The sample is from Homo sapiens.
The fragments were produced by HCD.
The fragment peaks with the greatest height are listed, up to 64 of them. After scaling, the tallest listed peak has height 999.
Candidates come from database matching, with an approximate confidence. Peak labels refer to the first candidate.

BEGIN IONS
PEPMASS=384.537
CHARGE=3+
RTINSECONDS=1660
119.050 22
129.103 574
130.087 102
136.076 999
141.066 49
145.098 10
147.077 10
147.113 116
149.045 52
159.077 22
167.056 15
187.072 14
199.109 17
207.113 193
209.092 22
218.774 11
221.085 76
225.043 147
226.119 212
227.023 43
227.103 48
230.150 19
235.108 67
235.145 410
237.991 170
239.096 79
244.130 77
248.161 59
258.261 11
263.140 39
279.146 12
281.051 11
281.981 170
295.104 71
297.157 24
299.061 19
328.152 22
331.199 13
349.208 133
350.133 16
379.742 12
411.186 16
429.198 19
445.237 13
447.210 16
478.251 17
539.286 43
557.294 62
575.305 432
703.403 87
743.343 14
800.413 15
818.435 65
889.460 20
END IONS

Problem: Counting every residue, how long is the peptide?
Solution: The peptide is 10 residues long.

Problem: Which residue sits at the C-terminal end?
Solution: K = lysine.

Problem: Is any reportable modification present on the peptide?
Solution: None to report.

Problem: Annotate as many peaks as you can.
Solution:
y_1-H2O: 129.10
y_1-NH3: 130.09
imm(Y): 136.08
y_1: 147.11
internal-AD-CO: 159.08
internal-AD: 187.07
internal-PE-CO: 199.11
internal-YA-CO: 207.11
internal-PE-H2O: 209.09
internal-PE: 227.10
y_2-H2O: 230.15
internal-YA: 235.11
a_2: 235.15
internal-DK: 244.13
y_2: 248.16
b_2: 263.14
y_5-H2O²⁺: 279.15
internal-PET: 328.15
y_3-H2O: 331.20
y_3: 349.21
internal-YAD: 350.13
internal-PETT: 429.20
y_8²⁺: 445.24
y_4: 478.25
y_5-H2O: 557.29
y_5: 575.31
y_6: 703.40
y_7-H2O: 800.41
y_7: 818.44
y_8: 889.46

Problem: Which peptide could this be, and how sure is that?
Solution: VYADKPETTK
Confidence: 99%